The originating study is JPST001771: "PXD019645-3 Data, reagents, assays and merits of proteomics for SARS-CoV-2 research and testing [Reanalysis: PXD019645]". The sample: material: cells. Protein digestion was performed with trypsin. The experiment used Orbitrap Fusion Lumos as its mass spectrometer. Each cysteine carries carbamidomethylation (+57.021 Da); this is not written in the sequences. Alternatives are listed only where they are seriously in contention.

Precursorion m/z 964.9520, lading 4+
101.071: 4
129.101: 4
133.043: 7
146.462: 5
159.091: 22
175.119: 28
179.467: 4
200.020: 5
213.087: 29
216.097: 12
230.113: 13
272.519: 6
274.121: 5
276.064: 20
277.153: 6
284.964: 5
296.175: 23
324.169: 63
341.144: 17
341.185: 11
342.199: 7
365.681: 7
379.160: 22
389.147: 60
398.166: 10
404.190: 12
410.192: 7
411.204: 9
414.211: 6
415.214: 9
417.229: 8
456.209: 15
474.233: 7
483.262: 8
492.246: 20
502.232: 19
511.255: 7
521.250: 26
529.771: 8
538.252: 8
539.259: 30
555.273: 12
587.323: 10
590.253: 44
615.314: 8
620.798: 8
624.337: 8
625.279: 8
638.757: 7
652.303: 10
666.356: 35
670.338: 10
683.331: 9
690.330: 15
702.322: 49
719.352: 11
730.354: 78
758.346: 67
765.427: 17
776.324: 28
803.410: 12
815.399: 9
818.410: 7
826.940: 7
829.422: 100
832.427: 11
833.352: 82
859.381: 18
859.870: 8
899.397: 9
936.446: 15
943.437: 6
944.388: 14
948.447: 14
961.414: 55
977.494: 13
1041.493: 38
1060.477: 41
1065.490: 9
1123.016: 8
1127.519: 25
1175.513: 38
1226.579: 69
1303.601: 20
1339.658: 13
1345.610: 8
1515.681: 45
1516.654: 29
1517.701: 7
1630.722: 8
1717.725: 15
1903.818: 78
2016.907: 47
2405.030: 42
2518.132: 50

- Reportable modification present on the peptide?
  Yes, it has oxidation on M2.

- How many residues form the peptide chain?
  33 residues in total.

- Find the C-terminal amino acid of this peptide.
  R, that is, arginine.

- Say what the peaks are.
  y1 at 175.119 | y3 at 404.190 | y5 at 590.253 | y6 at 776.324 | y7 at 833.352 | y8 at 961.414 | y9 at 1060.477 | y10 at 1175.513 | y11 at 1303.601 | y11^2 at 652.303 | y13 at 1515.681 | y13^2 at 758.346 | y14 at 1630.722 | y15 at 1717.725 | y15^2 at 859.381 | y16 at 1903.818 | y17 at 2016.907 | y18^2 at 1065.490 | y19^2 at 1123.016 | y20 at 2405.030 | y21 at 2518.132 | b3 at 417.229 | b6 at 730.354 | b6^2 at 365.681 | b7 at 829.422 | b7^2 at 415.214 | b9 at 1041.493 | b9^2 at 521.250 | b11 at 1226.579 | b12 at 1339.658 | b12^2 at 670.338 | b17^2 at 977.494 | y8-NH3 at 944.388 | b6-CH4SO at 666.356 | b7-CH4SO at 765.427 | PD internal at 213.087 | LC internal at 274.121 | CD internal at 276.064 | PDQ internal at 341.144 | LCD internal at 389.147 | PDQG internal at 398.166 | DPDK internal at 456.209 | LLCD internal at 502.232 | PDKDV internal at 555.273 | PDQGLL internal at 624.337 | PTDVPD internal at 625.279 | PDKDVQ internal at 683.331 | imm. Q at 101.071 | imm. C(cam) at 133.043 | imm. W at 159.091

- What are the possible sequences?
  1. IM(+15.99)RPTDVPDQGLLCDLLWSDPDKDVQGWGENDR - 0.99

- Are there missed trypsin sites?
  1; cleavage was missed after K23.

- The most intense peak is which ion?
  The peak at m/z 829.422 is assigned to b7, which represents the first 7 residues (IMRPTDV), charge 1+.

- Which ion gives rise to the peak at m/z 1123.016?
  m/z 1123.016 is y19^2: the last 19 residues (DLLWSDPDKDVQGWGENDR), charge 2+.